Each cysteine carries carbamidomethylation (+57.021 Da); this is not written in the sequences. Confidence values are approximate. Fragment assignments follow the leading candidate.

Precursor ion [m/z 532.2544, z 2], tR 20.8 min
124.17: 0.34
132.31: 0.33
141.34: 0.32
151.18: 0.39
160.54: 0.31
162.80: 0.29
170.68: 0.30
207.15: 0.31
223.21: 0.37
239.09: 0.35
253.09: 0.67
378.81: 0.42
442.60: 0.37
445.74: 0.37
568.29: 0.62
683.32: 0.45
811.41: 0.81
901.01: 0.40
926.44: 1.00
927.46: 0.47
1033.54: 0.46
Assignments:
* 926.44 = y7
* 811.41 = y6
* 253.09 = b2
* 568.29 = y4
* 683.32 = y5
Best hit: HDKDQQHR
Confidence: 99%
PTMs: none; Molecular formula: C42H66N18O15; Theoretical neutral mass: 1062.4955 Da; Precursor error: -1.2 ppm; Explained intensity: 38%; Backbone bonds with an ion: 4 of 7; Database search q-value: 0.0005; From protein: Apolipoprotein L2 (APOL2, Q9BQE5); Species: Homo sapiens; Order not shown by the fragments: Q5-R8

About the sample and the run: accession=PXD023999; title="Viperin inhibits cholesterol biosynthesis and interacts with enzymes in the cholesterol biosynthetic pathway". organism=Homo sapiens. Experimental condition: strain: HEK293T; material: cells; genotype: 3x-FLAG empty vector; treatment: anti-FLAG pull-down; extract: anti-FLAG immunoprecipitation. Enzymatic digestion was performed using trypsin. Acquisition: HCD on Orbitrap Fusion.